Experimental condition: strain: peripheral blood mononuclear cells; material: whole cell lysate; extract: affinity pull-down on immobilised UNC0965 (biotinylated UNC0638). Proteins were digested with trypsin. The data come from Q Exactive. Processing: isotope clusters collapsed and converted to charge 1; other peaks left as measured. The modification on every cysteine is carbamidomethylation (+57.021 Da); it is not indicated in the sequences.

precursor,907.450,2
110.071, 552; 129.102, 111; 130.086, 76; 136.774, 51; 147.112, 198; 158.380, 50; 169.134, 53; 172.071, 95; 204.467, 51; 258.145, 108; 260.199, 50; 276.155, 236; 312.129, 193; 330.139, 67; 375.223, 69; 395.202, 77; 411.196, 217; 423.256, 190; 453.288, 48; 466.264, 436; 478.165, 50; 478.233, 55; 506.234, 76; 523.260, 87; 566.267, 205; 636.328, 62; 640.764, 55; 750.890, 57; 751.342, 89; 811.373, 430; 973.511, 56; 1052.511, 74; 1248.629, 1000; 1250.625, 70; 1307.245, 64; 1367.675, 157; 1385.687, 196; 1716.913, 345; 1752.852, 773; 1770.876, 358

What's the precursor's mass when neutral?
1812.885 Da, i.e. (m/z − 1.00728) × 2.

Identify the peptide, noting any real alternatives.
[Carbamyl]-QGTVHPVTTVSSSDVEK (confidence 0.90)

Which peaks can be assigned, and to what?
y12 1248.629 | Imm-H 110.071 | y2 276.155 | b4-H2O 411.196 | b5 566.267 | y1 147.112 | y13 1385.687 | b3-H2O 312.129 | y13-H2O 1367.675 | y1-H2O 129.102 | y2-H2O 258.145 | b1 172.071 | y7 751.342 | internal-GTVH 395.202 | y1-NH3 130.086 | y10 1052.511 | y3 375.223 | b3 330.139

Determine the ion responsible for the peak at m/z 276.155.
m/z 276.155 is y2: the last 2 residues (EK), charge 1+.

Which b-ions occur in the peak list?
b1, b3 and b5.

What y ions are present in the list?
y1, y2, y3, y7, y10, y12 and y13.

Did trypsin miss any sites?
Count: 0.